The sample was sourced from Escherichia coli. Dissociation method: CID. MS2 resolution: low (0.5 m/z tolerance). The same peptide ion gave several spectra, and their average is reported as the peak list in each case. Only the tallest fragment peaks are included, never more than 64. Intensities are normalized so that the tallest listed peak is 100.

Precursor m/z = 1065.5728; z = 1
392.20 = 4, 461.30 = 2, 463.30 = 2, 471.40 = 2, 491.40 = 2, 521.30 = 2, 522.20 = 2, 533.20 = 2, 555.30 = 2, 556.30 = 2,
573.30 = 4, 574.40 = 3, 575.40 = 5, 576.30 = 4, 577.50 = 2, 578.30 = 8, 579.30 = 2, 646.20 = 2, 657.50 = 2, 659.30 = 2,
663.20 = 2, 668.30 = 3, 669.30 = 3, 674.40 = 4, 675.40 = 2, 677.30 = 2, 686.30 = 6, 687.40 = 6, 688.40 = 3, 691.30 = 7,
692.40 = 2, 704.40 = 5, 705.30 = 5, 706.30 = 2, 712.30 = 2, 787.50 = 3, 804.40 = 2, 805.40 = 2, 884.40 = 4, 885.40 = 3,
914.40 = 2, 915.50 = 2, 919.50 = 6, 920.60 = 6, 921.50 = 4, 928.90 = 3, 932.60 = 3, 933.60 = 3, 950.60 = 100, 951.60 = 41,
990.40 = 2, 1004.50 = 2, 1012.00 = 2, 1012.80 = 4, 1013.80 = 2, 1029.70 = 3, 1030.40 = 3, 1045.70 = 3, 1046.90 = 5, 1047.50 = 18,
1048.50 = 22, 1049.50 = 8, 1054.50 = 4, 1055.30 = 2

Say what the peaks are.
{"b4+": 578.30, "b4+ isotope": 579.30, "y7+": 950.60, "y7+ isotope": 951.60, "parent-H2O+": 1047.50, "parent-NH3+": 1048.50}

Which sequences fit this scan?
{"DYLWILSR": "99%"}

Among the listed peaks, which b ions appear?
b4.

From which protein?
Outer membrane lipoprotein Blc (blc, P0A901), residues 136 to 143.